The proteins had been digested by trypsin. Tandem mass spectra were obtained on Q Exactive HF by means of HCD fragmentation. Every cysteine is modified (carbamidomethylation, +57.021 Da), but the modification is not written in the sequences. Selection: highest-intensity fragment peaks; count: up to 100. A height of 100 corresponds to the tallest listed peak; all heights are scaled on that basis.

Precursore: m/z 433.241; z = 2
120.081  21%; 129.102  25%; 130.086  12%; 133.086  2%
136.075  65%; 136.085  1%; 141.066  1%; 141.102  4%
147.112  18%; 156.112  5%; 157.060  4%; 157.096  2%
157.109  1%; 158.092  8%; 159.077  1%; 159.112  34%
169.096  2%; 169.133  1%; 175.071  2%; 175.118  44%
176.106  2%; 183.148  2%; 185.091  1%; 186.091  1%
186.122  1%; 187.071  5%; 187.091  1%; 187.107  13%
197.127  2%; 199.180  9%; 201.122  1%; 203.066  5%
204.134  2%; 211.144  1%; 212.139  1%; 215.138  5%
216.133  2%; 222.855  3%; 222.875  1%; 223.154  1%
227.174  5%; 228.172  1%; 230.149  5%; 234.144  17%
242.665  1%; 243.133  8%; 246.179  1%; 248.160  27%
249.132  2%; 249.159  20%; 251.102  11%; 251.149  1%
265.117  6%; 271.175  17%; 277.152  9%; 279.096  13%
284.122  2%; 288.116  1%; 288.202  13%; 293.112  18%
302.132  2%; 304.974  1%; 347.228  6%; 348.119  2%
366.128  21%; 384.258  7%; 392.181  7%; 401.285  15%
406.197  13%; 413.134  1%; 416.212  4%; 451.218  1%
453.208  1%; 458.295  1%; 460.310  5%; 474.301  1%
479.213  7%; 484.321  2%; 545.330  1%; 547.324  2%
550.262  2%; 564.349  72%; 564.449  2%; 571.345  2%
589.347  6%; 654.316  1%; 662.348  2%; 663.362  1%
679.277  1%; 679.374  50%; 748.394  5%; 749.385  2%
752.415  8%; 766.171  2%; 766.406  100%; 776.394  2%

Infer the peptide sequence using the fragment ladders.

From precursor m/z 433.241 and charge 2+, the neutral mass comes to 864.467 Da.

Starting from water plus a proton (19.018), the y series reads from the C-terminus:
y1 175.118: +156.100 = R
y2 288.202: +113.084 = L/I
y3 401.285: +113.083 = L/I
y4 564.349: +163.064 = Y
y5 679.374: +115.025 = D
y6 766.406: +87.032 = S
Taking the last y ion from MH+ leaves 99.07 = V

b series (read from the N-terminus; start 1.007, a proton):
b2 187.107: +186.100 = possibly S + V (order not shown)
b3 302.132: +115.025 = D

The spectrum is assigned to VSDYLLR, calculated mass 864.471 Da. Telling L from I takes more than these masses.

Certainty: firm, 99%
Annotated peaks: {"136.075": "Y immonium", "157.109": "y1-H2O", "158.092": "y1-NH3", "159.112": "a2", "169.096": "b2-H2O", "175.071": "internal SD-CO", "175.118": "y1", "187.107": "b2", "199.180": "internal LL-CO", "203.066": "internal SD", "227.174": "internal LL", "249.159": "internal YL-CO", "251.102": "internal DY-CO", "271.175": "y2-NH3", "277.152": "internal YL", "279.096": "internal DY", "284.122": "b3-H2O", "288.202": "y2", "302.132": "b3", "348.119": "internal SDY-H2O", "366.128": "internal SDY", "384.258": "y3-NH3", "392.181": "internal DYL", "401.285": "y3", "479.213": "internal SDYL", "547.324": "y4-NH3", "564.349": "y4", "662.348": "y5-NH3", "679.374": "y5", "748.394": "y6-H2O", "749.385": "y6-NH3", "766.406": "y6"}
Looks chimeric with: LEYIVTK, 2+, precursor 433.25. Ions: y1 147.112, b2 243.133, y2 248.160, y3 347.228, b3 406.197, y4 460.310, y6 752.415